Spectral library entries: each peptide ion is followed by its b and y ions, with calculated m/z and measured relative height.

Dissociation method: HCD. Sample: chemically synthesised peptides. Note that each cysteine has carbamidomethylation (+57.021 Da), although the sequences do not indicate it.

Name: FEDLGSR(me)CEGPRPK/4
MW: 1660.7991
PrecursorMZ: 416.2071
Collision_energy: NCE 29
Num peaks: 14
244.166 2 y2
277.118 4 b2
277.674 5 y5++
386.533 5 y10+++
392.145 2 b3
424.228 9 y11+++
462.570 1 y12+++
497.319 5 y4
507.269 2 y8++
550.785 11 y9++
554.341 7 y5
579.296 100 y10++
635.838 18 y11++
693.351 8 y12++

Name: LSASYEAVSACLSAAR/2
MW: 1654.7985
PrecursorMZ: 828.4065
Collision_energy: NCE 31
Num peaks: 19
175.119 5 y1
201.123 7 b2
246.156 3 y2
272.160 2 b3
317.193 4 y3
359.193 5 b4
404.225 8 y4
517.309 5 y5
651.298 3 b6
677.340 17 y6
722.336 3 b7
748.377 26 y7
835.409 100 y8
934.477 53 y9
1005.515 62 y10
1134.557 42 y11
1297.620 19 y12
1384.653 10 y13
1455.690 1 y14

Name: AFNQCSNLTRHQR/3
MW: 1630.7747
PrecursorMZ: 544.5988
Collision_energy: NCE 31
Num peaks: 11
175.119 3 y1
219.113 10 b2
333.156 2 b3
440.236 2 y3
461.214 2 b4
462.760 2 y7++
506.276 13 y8++
586.291 34 y9++
650.320 33 y10++
707.342 100 y11++
780.876 5 y12++

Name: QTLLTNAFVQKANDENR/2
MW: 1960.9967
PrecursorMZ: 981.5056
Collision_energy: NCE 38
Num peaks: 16
175.119 33 y1
230.114 100 b2
289.162 61 y2
343.198 72 b3
418.204 100 y3
533.231 20 y4
647.274 36 y5
718.311 90 y6
846.406 63 y7
974.465 72 y8
1073.533 83 y9
1220.602 82 y10
1291.639 58 y11
1405.682 59 y12
1506.729 55 y13
1619.814 8 y14

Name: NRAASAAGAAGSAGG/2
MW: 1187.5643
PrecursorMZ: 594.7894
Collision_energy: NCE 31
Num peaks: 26
133.061 21 y2
204.098 42 y3
291.130 14 y4
321.670 2 b7++
348.151 21 y5
350.180 18 b8++
385.699 92 b9++
419.188 22 y6
421.217 79 b10++
449.728 53 b11++
490.226 4 y7
493.244 33 b12++
500.258 23 b5
528.763 7 b13++
547.247 9 y8
557.273 13 b14++
571.295 32 b6
618.284 9 y9
642.332 40 b7
689.321 4 y10
699.353 29 b8
770.390 100 b9
841.427 67 b10
898.449 45 b11
985.481 45 b12
1056.518 5 b13

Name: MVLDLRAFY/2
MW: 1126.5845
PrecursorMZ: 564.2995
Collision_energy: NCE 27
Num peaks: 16
182.081 8 y1
231.116 39 b2
329.150 2 y2
344.200 3 b3
400.228 1 b7++
449.245 3 y7++
459.227 2 b4
498.779 1 y8++
556.288 5 y4
669.372 23 y5
728.412 2 b6
784.399 30 y6
799.449 4 b7
897.483 100 y7
946.518 9 b8
996.551 14 y8

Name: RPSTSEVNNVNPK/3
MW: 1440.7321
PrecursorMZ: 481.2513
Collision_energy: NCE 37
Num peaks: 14
147.113 8 y1
244.166 50 y2
254.161 7 b2
358.208 24 y3
442.241 11 b4
457.277 12 y4
529.273 23 b5
571.320 14 y5
658.315 100 b6
685.363 29 y6
757.384 10 b7
784.431 5 y7
871.427 5 b8
985.470 2 b9

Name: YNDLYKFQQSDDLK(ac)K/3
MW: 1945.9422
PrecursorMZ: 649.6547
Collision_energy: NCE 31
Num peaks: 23
147.113 29 y1
278.114 70 b2
317.218 57 y2
393.140 75 b3
430.302 39 y3
472.729 2 b7++
506.225 14 b4
545.329 37 y4
575.791 4 y9++
639.838 67 y10++
660.356 32 y5
669.288 2 b5
721.370 100 y11++
747.388 83 y6
777.912 44 y12++
835.425 88 y13++
875.447 47 y7
892.447 58 y14++
944.451 9 b7
1003.505 32 y8
1150.574 89 y9
1278.669 18 y10
1441.732 9 y11